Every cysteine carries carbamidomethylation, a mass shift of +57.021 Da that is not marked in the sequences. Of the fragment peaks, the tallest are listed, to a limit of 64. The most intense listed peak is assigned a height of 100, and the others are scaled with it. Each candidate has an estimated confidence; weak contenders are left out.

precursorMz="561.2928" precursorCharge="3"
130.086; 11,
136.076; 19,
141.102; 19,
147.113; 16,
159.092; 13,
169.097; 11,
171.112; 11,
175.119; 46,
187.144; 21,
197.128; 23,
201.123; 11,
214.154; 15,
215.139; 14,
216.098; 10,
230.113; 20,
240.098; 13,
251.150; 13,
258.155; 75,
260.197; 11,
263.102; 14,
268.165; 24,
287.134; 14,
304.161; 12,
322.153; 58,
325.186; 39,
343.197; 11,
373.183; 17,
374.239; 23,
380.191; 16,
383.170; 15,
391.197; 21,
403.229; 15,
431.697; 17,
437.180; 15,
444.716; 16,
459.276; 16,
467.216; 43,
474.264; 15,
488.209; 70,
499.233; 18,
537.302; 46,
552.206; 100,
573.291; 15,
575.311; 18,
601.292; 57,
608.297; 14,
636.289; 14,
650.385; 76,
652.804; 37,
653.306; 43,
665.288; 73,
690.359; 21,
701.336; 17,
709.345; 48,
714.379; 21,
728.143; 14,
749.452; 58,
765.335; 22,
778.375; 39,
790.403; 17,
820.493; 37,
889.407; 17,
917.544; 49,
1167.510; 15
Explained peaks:
m/z 147.11: y1 +K
m/z 260.20: y2 +L
m/z 374.24: y3 +N
m/z 537.30: y4 +Y
m/z 650.39: y5 +L
m/z 749.45: y6 +V
m/z 820.49: y7 +A
m/z 917.54: y8 +P
m/z 459.28: y8 2+
m/z 499.23: b4
m/z 636.29: b5 +H
m/z 765.34: b6 +E
m/z 383.17: b6 2+
m/z 431.70: b7 2+ +P
m/z 467.22: b8 2+ +A
m/z 573.29: b10 2+ +VL
m/z 130.09: y1-NH3
m/z 322.15: b3-CH4SO
m/z 701.34: b6-CH4SO
m/z 608.30: a5
m/z 268.17: int. PAV
m/z 380.19: int. LHE
m/z 391.20: int. LYN
m/z 136.08: Y immonium
Likeliest peptide: M[Oxidation]THLHEPAVLYNLK
Est. probability: 70%
Could also be: MTH[Oxidation]LHEPAVLYNLK (20%)
Positional isomers that this scan does not fully resolve.
Measured neutral mass: 1680.857 Da

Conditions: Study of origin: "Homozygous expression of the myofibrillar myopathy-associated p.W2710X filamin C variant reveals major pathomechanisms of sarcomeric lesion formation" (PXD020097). Sampled organism(s): Mus musculus. Experimental condition: material: soleus muscle fiber sarcoplasm, laser-microdissected; extract: tryptic digest. Digestion protease: trypsin. Measured on Q Exactive.